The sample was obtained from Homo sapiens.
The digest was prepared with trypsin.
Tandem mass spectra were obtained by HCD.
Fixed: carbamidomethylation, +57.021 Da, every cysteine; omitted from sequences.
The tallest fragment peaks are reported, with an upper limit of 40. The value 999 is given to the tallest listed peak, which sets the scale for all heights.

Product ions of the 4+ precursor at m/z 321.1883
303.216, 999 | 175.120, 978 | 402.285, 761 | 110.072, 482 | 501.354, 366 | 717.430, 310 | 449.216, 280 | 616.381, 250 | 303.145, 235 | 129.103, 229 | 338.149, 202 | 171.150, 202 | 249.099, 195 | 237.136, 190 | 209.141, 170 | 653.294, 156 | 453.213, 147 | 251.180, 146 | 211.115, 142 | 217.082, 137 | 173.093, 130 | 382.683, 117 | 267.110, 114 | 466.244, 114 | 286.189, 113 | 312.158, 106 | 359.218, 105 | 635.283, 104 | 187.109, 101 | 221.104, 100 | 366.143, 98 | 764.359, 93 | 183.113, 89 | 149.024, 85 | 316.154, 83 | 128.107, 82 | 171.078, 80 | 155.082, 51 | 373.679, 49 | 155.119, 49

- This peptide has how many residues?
  Its length is 11 residues.

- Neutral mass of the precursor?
  1280.724 Da; that is (m/z − 1.00728) times 4.

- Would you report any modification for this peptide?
  No, none to report.

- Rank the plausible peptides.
  KAEHVTDVVKR
Confidence: 99%

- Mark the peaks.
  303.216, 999 y2 | 175.120, 978 y1 | 402.285, 761 y3 | 110.072, 482 H immonium | 501.354, 366 y4 | 717.430, 310 y6 | 449.216, 280 b4-NH3 | 616.381, 250 y5 | 303.145, 235 ? | 129.103, 229 ? | 338.149, 202 int. AEH | 171.150, 202 ? | 249.099, 195 int. EH-H2O | 237.136, 190 int. HV | 209.141, 170 int. HV-CO | 653.294, 156 ? | 453.213, 147 int. HVTD | 251.180, 146 y4 2+ | 211.115, 142 ? | 217.082, 137 int. TD | 173.093, 130 ? | 382.683, 117 b7-NH3 2+ | 267.110, 114 int. EH | 466.244, 114 b4 | 286.189, 113 y2-NH3 | 312.158, 106 b3-NH3 | 359.218, 105 y6 2+ | 635.283, 104 ? | 187.109, 101 ? | 221.104, 100 ? | 366.143, 98 ? | 764.359, 93 b7-NH3 | 183.113, 89 b2-NH3 | 149.024, 85 ? | 316.154, 83 int. VTD | 128.107, 82 ? | 171.078, 80 ? | 155.082, 51 ? | 373.679, 49 ? | 155.119, 49 ?

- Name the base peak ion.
  The peak at m/z 303.216 is assigned to y2, which represents the last 2 residues (KR), charge 1+.

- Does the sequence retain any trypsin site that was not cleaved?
  2, C-terminal to K1 and K10.

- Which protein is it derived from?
  Tumor protein p73 (TP73, O15350), residues 183 to 193.

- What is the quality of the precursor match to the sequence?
  From the calculated m/z, 321.1873, an error of +3.1 ppm follows.